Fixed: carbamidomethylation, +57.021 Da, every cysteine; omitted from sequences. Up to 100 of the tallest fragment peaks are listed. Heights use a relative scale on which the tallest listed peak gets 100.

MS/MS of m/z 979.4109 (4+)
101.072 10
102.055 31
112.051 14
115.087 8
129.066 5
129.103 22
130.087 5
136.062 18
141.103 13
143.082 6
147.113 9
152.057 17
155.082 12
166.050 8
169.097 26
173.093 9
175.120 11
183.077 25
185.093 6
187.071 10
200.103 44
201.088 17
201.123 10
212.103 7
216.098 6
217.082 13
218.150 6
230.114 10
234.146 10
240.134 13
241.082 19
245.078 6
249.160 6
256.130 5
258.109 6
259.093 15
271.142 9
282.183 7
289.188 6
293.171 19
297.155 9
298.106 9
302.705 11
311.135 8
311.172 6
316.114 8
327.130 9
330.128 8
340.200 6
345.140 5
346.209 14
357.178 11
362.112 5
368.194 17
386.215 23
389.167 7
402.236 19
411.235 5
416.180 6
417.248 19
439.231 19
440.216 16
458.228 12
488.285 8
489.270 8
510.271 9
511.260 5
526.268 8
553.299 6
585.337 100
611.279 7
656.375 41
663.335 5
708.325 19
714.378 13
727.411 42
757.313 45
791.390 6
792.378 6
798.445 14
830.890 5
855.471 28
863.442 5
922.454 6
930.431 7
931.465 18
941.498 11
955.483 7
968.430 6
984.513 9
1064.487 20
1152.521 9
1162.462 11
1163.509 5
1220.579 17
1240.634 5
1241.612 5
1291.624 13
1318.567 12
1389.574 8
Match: LSVDETKPAPAAANGNDS(ph)DAES(ph)GDEEAEEGAAAPAAGAAK
Match confidence: 0.75
Not ruled out: LS(ph)VDET(ph)KPAPAAANGNDSDAESGDEEAEEGAAAPAAGAAK [0.05]
Precursor neutral mass: 3913.614 Da
Explained peaks (top candidate): 102.055 (imm. E), 129.103 (y1-H2O), 130.087 (y1-NH3), 147.113 (y1), 200.103 (int(GAA)), 201.123 (b2), 218.150 (y2), 240.134 (int(APA)), 258.109 (int(EGA)), 271.142 (int(GAAA)), 282.183 (b3-H2O), 289.188 (y3), 293.171 (y7^2), 297.155 (int(PAAG)), 298.106 (int(DAE-H2O)), 311.172 (int(APAA)), 316.114 (int(DAE)), 330.128 (int(EEA)), 346.209 (y4), 368.194 (int(PAAGA)), 417.248 (y5), 439.231 (int(PAAGAA)), 488.285 (y6), 511.260 (b10-NH3^2), 585.337 (y7), 656.375 (y8), 727.411 (y9), 798.445 (y10), 855.471 (y11), 941.498 (b9), 984.513 (y12)

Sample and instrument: The sample is from Neurospora crassa. Sample conditions: strain: FGSC 2489; genotype: wild type; medium: Vogel's salts, pre-grown on 2% sucrose; treatment: D-xylose; dose: 2 mM; time: 2 minute; extract: IMAC phosphopeptide enrichment. The enzyme used for digestion was trypsin. Instrument of acquisition: Q Exactive.